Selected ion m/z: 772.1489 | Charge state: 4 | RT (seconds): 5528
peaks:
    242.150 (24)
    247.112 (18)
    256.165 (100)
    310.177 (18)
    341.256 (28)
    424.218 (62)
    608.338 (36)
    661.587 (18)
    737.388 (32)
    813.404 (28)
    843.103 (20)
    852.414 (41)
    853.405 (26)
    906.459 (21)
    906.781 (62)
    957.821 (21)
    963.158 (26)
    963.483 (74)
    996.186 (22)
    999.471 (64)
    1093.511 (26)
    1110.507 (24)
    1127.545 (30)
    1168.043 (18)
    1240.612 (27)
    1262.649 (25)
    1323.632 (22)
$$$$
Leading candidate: VVGIAGSDEKIDYLKQELQFDEAINYK
ID confidence: 0.99
Calculated monoisotopic mass: 3084.5655 Da
Mass error: +0.3 ppm
Backbone bonds with an ion: 14 of 26
Protein match: Putative NADP-dependent oxidoreductase YfmJ (yfmJ, O34812)
Species: Bacillus subtilis
Measured neutral mass: 3084.566 Da
Assignments:
| m/z | ion |
|---|---|
| 242.150 | int LQ |
| 256.165 | b3 |
| 310.177 | y2 |
| 424.218 | y3 |
| 608.338 | y5 |
| 737.388 | y6 |
| 813.404 | y13^2 |
| 852.414 | y7 |
| 906.459 | y23^3 |
| 963.158 | y25^3 |
| 996.186 | y26^3 |
| 999.471 | y8 |
| 1110.507 | y9-17 |
| 1127.545 | y9 |
| 1240.612 | y10 |
| 1323.632 | y22^2 |

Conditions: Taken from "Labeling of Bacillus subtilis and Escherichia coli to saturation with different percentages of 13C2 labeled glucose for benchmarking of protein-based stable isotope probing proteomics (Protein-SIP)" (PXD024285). The study covers Escherichia coli and Bacillus subtilis subsp. subtilis 6051-HGW. Conditions of this sample: strain: ATCC 6051; material: cells; medium: Bacillus minimal medium with glucose; treatment: glucose-2-13C labeling; dose: 0% 13C2 glucose (natural abundance). The peptides come from proteins digested with trypsin. These are HCD spectra acquired on Q Exactive Plus.